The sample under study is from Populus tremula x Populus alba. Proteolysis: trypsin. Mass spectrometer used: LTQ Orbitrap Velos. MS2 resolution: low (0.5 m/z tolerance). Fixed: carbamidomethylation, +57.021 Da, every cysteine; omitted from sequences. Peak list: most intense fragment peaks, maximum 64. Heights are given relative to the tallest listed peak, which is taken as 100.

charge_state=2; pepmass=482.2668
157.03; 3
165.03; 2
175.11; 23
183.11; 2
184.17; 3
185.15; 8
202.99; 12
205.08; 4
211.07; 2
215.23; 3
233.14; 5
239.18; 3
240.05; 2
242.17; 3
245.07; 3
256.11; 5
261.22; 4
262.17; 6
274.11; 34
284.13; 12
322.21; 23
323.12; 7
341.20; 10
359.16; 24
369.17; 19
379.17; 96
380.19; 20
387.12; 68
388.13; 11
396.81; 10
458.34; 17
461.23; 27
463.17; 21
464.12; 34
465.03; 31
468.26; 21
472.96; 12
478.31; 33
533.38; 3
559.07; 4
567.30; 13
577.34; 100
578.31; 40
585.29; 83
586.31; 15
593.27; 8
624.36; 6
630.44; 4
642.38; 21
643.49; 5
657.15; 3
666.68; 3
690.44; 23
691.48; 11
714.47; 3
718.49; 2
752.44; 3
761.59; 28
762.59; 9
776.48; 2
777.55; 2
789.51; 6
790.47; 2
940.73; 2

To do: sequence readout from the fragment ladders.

Taking the precursor at m/z 482.2668 with its charge of 2+, we get a neutral mass of 962.519 Da.

The y series is read from the C-terminus and starts from water plus a proton (19.018):
y2 322.21: +303.19 = a mass that would fit F + R, or M(+15.99) + R
y3 379.17: +56.96 = G
y4 478.31: +99.14 = V
y5 577.34: +99.03 = V
y6 690.44: +113.10 = L/I
y7 761.59: +71.15 = A
How far from the last y ion to MH+? 201.94 = a mass that would fit A + M, or D + S, or T + T

Reading from the N-terminal end, the b series starts at a proton (1.007):
b2 202.99: +201.98 = a mass that would fit A + M, or D + S, or T + T
b3 274.11: +71.12 = A
b4 387.12: +113.01 = L/I
b6 585.29: +198.17 = a mass that would fit P + T, or V + V
b7 642.38: +57.09 = G
b8 789.51: +147.13 = F
Last b ion to whole peptide (MH+, less water): 156.01 = R

These steps get as far as {201.98}ALVVGFR, leaving the gaps open. L is written for L/I.

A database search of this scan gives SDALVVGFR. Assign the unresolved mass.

SD accounts for the 201.98 gap (calc. 202.059).
Calculated mass 962.519 Da; observed 962.519 Da.

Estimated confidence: very strong
Peak annotations: {"157.03": "y1-H2O", "175.11": "y1 or a2", "185.15": "b2-H2O", "202.99": "b2", "256.11": "b3-H2O", "274.11": "b3", "322.21": "y2", "359.16": "a4", "369.17": "b4-H2O", "379.17": "y3", "380.19": "y3+i", "387.12": "b4", "388.13": "b4+i", "461.23": "y4-NH3", "468.26": "b5-H2O", "478.31": "y4", "567.30": "b6-H2O", "577.34": "y5", "578.31": "y5+i", "585.29": "b6", "586.31": "b6+i", "624.36": "b7-H2O", "642.38": "b7", "643.49": "b7+i", "690.44": "y6", "691.48": "y6+i", "761.59": "y7", "762.59": "y7+i", "789.51": "b8", "790.47": "b8+i"}